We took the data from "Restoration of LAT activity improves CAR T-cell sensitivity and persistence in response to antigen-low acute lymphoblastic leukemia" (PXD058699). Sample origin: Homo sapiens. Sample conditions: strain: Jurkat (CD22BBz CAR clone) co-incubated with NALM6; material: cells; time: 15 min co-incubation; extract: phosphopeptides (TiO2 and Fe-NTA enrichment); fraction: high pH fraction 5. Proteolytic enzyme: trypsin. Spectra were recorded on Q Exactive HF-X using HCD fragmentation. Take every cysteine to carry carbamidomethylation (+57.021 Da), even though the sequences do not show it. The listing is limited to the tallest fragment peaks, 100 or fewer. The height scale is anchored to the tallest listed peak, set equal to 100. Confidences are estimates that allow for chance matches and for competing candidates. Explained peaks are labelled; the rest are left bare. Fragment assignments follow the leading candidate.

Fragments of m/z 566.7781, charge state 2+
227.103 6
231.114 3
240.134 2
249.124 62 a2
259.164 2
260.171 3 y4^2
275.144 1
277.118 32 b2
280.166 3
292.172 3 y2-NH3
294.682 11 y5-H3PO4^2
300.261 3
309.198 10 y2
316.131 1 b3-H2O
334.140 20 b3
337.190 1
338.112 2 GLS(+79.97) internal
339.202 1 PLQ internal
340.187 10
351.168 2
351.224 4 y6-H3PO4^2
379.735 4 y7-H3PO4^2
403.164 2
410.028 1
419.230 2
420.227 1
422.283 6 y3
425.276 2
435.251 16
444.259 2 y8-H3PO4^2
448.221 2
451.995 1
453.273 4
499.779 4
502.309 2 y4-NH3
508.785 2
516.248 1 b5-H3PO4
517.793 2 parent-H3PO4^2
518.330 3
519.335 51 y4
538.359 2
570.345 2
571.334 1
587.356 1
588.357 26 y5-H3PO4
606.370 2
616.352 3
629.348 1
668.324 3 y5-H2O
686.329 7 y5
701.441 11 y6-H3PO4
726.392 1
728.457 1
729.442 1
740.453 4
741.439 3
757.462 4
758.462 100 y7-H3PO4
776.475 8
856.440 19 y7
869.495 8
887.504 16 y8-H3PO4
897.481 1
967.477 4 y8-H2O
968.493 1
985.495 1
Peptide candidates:
1. FEGLS(+79.97)PLQR(+6.02) (very strong)
Modified residues: phosphorylation on S5 and a heavy SILAC label on R9; Molecular formula: C41[13C]6H76N13O17P; Monoisotopic mass: 1131.5421 Da; Explained intensity: 77%; Backbone bonds with an ion: 6 of 8; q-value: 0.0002; Taxon: Homo sapiens; Neutral mass: 1131.542 Da